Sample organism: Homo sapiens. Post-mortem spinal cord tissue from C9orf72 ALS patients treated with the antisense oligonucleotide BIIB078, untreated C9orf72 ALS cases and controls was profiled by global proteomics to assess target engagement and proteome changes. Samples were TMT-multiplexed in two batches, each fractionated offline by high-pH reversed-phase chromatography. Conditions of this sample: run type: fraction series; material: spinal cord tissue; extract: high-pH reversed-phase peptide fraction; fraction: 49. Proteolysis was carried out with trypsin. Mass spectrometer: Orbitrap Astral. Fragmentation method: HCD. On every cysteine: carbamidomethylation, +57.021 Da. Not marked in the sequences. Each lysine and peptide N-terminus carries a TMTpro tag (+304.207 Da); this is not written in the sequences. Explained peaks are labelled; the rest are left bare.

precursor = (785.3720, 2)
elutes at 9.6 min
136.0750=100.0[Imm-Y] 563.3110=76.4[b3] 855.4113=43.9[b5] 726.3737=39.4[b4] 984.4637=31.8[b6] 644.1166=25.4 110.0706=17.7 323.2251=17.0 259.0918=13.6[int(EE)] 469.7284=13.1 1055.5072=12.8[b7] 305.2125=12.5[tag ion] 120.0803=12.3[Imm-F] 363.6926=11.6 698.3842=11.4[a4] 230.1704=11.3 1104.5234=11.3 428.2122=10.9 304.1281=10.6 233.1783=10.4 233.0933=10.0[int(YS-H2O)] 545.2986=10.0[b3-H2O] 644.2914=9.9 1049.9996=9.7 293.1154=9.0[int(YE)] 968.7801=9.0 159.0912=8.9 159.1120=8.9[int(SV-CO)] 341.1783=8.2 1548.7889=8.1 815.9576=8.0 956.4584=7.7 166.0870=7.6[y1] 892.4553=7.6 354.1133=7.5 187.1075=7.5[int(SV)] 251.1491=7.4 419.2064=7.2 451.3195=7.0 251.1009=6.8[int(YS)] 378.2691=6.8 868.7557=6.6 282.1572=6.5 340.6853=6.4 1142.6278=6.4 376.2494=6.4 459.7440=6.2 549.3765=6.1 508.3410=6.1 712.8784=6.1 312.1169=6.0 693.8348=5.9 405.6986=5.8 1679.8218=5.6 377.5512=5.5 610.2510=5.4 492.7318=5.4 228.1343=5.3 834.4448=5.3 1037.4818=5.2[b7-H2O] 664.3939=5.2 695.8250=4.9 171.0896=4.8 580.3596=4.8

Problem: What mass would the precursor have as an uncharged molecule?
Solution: 1568.729 Da, from (m/z − 1.00728) × 2.

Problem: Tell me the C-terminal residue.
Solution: F, phenylalanine.

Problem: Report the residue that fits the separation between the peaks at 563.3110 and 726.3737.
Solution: Delta = 163.0627; match: tyrosine (Y) (residue mass 163.0633).

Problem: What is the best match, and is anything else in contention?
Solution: SNGYEEAYSVF, probability 99%

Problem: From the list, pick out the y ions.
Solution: y1.